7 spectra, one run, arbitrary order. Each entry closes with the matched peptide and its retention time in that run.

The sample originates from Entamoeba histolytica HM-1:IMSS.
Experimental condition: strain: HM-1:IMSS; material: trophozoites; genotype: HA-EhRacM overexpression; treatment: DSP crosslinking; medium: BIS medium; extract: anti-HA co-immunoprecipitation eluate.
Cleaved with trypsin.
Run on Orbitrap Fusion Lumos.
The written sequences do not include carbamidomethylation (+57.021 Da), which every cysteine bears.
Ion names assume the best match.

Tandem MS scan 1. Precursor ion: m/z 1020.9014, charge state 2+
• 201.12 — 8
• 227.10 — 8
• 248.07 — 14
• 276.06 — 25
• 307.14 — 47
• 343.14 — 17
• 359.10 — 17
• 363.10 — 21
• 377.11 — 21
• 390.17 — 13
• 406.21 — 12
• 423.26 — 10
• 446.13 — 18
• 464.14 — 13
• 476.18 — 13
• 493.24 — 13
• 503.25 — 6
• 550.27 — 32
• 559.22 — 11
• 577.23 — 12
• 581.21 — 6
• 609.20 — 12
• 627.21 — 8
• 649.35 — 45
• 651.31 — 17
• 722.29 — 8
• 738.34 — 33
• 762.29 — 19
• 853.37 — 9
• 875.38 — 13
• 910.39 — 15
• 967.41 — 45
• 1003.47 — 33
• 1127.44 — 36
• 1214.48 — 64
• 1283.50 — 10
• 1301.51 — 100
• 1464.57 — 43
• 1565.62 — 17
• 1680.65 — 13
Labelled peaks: y2 (307.14), y3 (406.21), y4 (493.24), y5 (550.27), y6 (651.31), y7 (738.34), y8 (853.37), y9 (910.39), y10 (967.41), y11 (1127.44), y12 (1214.48), y13 (1301.51), y14 (1464.57), y15 (1565.62), y16 (1680.65), b2 (201.12), b4 (476.18), b5 (577.23), y13-H2O (1283.50), b3-H2O (343.14), b5-H2O (559.22), b6-H2O (722.29), internal SC (248.07), internal CD (276.06), internal CDT-H2O (359.10), internal SCD (363.10), internal CDT (377.11), internal SCDT (464.14)
Shortlist: {"LSCDTYSSCGGDSTGSVCK": "99%"}
RT (min): 35.8

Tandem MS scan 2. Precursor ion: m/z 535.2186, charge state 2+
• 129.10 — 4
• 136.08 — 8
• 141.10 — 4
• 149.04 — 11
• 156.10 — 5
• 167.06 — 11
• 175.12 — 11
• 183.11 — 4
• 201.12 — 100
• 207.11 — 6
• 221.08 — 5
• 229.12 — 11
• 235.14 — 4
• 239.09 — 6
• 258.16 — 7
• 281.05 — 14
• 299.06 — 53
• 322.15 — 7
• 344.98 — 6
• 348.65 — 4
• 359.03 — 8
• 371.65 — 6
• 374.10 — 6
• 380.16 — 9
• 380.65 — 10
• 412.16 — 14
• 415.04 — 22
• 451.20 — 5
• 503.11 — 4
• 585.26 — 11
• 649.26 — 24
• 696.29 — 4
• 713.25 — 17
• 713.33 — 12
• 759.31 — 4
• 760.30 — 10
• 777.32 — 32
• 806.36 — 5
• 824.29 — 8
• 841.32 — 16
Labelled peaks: y1 (175.12), y2 (322.15), y3 (451.20), y5 (713.25), y6 (841.32), b2 (229.12), y2-CH4SO (258.16), y5-CH4SO (649.26), y6-CH4SO (777.32), y6-NH3 (824.29), y6-H2O^2 (412.16), a2 (201.12)
Shortlist: {"DIQDM(ox)EM(ox)R": "99%"}
RT (min): 23.6

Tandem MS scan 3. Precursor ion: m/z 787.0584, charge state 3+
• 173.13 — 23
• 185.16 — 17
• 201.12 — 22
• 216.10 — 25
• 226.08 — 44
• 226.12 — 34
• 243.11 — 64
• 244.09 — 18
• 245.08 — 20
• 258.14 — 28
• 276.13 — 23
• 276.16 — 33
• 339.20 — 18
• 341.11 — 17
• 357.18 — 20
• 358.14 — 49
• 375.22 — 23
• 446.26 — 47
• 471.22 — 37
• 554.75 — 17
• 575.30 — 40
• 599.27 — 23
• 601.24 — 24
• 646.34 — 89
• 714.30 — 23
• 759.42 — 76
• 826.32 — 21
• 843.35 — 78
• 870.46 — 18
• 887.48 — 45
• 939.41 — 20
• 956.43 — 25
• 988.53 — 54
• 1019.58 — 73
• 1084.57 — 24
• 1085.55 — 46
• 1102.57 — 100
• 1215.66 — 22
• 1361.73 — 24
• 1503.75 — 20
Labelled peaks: y2 (276.16), y3 (375.22), y4 (446.26), y5 (575.30), y6 (646.34), y7 (759.42), y8 (887.48), y9 (988.53), y10 (1102.57), y11 (1215.66), b2 (243.11), b3 (358.14), b4 (471.22), b5 (599.27), b6 (714.30), b7 (843.35), b8 (956.43), y2-H2O (258.14), y8-NH3 (870.46), y10-H2O (1084.57), y10-NH3 (1085.55), b2-NH3 (226.08), b3-NH3 (341.11), b7-NH3 (826.32), b8-NH3 (939.41), internal SI-CO (173.13), internal SI (201.12), internal NT (216.10), internal QD (244.09), internal DE (245.08), internal QDL (357.18)
Shortlist: {"NQDLQDEITSINTQLAEAVEK": "99%"}
RT (min): 85.0

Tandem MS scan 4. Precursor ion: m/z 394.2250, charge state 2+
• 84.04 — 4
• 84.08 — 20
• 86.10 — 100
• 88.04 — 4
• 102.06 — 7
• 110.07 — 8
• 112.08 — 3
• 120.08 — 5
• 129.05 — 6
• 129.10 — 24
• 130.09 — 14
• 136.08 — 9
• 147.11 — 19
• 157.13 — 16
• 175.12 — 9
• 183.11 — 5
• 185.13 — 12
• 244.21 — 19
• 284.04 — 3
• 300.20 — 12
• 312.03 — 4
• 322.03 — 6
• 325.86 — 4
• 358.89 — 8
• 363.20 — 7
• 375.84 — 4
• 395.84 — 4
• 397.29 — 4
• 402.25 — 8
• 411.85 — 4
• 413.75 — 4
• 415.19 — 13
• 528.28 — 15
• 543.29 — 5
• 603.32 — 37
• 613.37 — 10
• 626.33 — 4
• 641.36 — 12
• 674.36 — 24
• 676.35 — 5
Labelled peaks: y1 (175.12), y3 (402.25), y5 (603.32), y6 (674.36), b2 (185.13), a2 (157.13), immonium L/I (86.10)
Shortlist: {"LASNINR": "90%"}
RT (min): 22.3

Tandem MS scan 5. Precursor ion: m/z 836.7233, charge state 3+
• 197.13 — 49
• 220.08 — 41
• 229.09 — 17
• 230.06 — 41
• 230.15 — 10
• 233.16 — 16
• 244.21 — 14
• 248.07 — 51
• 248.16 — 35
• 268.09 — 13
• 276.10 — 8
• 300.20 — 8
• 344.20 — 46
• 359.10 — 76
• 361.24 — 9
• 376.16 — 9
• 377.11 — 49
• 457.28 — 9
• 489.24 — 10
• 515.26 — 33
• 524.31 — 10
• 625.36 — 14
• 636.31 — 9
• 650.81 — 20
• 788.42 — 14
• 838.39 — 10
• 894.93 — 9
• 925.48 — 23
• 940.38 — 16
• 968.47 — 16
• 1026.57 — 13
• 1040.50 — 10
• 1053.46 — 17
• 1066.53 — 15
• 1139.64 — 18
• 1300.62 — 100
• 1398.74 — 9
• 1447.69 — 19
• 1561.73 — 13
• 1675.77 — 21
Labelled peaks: y2 (248.16), y3 (361.24), y4 (524.31), y5 (625.36), y6 (788.42), y7 (925.48), y8 (1040.50), y10 (1300.62), y10^2 (650.81), y11 (1447.69), y12 (1561.73), y13 (1675.77), y13^2 (838.39), y14^2 (894.93), y15^2 (968.47), y17^2 (1066.53), b2 (248.07), b3 (377.11), y2-H2O (230.15), b2-H2O (230.06), b3-H2O (359.10), a2 (220.08), internal PV (197.13), internal NN (229.09), internal PVF (344.20), internal NNF (376.16), internal PVFI (457.28), internal FINN (489.24)
Shortlist: {"CSEPVFINNFPYDHYTYITK": "99%"}
RT (min): 71.6

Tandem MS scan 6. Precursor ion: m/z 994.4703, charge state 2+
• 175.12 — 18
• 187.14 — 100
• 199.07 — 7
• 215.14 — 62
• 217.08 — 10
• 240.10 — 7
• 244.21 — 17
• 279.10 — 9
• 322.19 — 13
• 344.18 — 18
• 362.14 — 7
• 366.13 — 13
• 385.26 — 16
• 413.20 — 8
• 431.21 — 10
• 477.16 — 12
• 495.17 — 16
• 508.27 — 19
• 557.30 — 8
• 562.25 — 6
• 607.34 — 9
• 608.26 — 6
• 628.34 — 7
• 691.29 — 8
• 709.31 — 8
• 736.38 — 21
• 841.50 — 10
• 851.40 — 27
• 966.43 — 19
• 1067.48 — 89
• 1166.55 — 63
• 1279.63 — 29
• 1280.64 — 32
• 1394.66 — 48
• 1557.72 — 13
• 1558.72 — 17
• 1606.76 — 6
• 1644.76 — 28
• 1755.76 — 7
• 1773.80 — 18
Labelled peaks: y1 (175.12), y2 (322.19), y3 (508.27), y4 (607.34), y5 (736.38), y6 (851.40), y7 (966.43), y8 (1067.48), y9 (1166.55), y10 (1279.63), y11 (1394.66), y12 (1557.72), y13 (1644.76), y14 (1773.80), b2 (215.14), b3 (344.18), b4 (431.21), b6 (709.31), b4-H2O (413.20), b6-H2O (691.29), a2 (187.14), internal ES-H2O (199.07), internal ES (217.08), internal YD (279.10), internal SYD (366.13), internal ESYD (495.17), y10 13C (1280.64), y12 13C (1558.72)
Shortlist: {"TIESYDLVTDDEVWFR": "99%"}
RT (min): 81.5

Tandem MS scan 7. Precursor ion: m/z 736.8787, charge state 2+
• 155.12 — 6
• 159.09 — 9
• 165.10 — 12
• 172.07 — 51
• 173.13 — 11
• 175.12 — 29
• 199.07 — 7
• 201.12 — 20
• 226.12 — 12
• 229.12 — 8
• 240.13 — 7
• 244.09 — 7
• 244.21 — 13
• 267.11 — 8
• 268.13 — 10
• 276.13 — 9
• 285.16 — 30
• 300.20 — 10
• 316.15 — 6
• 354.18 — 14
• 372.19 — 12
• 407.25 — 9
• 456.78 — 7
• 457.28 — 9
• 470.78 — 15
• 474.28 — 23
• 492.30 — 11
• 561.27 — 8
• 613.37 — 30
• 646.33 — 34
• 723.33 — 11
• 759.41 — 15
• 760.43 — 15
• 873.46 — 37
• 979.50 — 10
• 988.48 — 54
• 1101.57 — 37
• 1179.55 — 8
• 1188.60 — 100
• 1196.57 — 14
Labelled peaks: y1 (175.12), y3 (474.28), y5 (646.33), y6 (759.41), y7 (873.46), y8 (988.48), y9 (1101.57), y10 (1188.60), b2 (172.07), b3 (285.16), b4 (372.19), b3-NH3 (268.13), b4-H2O (354.18), internal LS-CO (173.13), internal LS (201.12), internal LD (229.12), internal SLD (316.15), immonium W (159.09)
Shortlist: {"NGLSLDNLGDWLR": "99%"}
RT (min): 84.7